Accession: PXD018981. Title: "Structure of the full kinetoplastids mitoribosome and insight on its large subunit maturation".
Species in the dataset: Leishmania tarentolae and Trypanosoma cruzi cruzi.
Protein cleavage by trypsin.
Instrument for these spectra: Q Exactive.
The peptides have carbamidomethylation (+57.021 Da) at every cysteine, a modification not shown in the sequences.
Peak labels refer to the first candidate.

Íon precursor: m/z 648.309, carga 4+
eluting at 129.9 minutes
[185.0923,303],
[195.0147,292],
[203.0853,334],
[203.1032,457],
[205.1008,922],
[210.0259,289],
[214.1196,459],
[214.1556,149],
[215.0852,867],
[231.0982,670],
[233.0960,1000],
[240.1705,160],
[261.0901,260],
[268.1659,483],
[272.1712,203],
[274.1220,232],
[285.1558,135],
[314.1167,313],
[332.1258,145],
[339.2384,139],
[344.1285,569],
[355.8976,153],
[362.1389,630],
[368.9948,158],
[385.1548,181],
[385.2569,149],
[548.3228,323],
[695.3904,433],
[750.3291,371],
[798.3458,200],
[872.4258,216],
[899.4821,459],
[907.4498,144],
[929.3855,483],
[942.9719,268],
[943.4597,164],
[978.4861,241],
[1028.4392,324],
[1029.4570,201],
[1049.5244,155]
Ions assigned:
m/z 272.1712: y(2)
m/z 385.2569: y(3)
m/z 548.3228: y(4)
m/z 695.3904: y(5)
m/z 899.4821: y(7)
m/z 907.4498: y(15)^2
m/z 942.9719: y(16)^2
m/z 978.4861: y(17)^2
m/z 1049.5244: y(19)^2
m/z 233.0960: b(2)
m/z 362.1389: b(3)
m/z 215.0852: b(2)-18
m/z 344.1285: b(3)-18
m/z 205.1008: a(2)
m/z 203.0853: MA internal
m/z 203.1032: TE-28 internal
m/z 214.1196: AAA internal
m/z 231.0982: TE internal
m/z 261.0901: EM internal
m/z 274.1220: MAA internal
m/z 285.1558: AAAA internal
m/z 314.1167: EMA-18 internal
m/z 332.1258: EMA internal
Leading candidate: MTEMAAAAADAERDEKGFFYLPR
Estimated confidence: confident
Mods: none
Intensity explained: 69%
Bonds covered: 11 of 22
From protein: Superoxide dismutase, putative (LtaPh_3027600, A0A640KMR3)
Position in protein: 37-59
Taxon: Leishmania tarentolae
Observed mass: 2589.207 Da
Stretches of unproven order: M1-T2, A9-K16, G17-F18, P22-R23